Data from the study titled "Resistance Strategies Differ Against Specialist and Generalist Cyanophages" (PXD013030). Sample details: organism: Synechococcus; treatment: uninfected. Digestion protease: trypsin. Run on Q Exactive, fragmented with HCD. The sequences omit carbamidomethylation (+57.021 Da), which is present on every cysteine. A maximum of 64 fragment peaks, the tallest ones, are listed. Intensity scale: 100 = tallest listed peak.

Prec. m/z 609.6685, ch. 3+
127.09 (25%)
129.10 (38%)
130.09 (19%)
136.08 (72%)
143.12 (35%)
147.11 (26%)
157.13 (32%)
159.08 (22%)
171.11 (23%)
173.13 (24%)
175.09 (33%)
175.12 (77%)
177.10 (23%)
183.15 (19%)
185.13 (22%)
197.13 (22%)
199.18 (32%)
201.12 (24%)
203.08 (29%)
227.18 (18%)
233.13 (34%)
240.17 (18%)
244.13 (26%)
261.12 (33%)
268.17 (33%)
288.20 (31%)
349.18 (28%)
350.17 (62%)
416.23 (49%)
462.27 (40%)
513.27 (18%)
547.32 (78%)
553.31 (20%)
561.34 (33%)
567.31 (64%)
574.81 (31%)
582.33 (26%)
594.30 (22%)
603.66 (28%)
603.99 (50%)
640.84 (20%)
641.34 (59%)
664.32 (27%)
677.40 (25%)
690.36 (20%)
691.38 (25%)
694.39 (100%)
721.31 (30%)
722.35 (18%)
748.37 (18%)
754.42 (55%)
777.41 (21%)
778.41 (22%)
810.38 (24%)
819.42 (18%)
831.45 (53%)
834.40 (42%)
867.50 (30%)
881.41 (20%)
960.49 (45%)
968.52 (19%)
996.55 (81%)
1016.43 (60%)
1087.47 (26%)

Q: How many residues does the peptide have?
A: 15 residues long.

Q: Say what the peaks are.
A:
175.12  y1
350.17  internal FTT
416.23  y7^2
513.27  b4
547.32  y5
567.31  b9^2
603.66  prec-H2O^3
603.99  prec-NH3^3
640.84  b10^2
641.34  b5
694.39  y6
754.42  b6
777.41  b13^2
831.45  y7
867.50  b7
960.49  y8
996.55  b8

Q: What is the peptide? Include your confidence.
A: RDQLQLLEHFTTAVR - 99%

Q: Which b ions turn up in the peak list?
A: b4, b5, b6, b7, b8, b9, b10 and b13.

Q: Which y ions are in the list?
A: y1, y5, y6, y7 and y8.

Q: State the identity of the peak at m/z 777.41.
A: The ion observed at m/z 777.41 is b13^2. It represents the first 13 residues (RDQLQLLEHFTTA), charge 2+.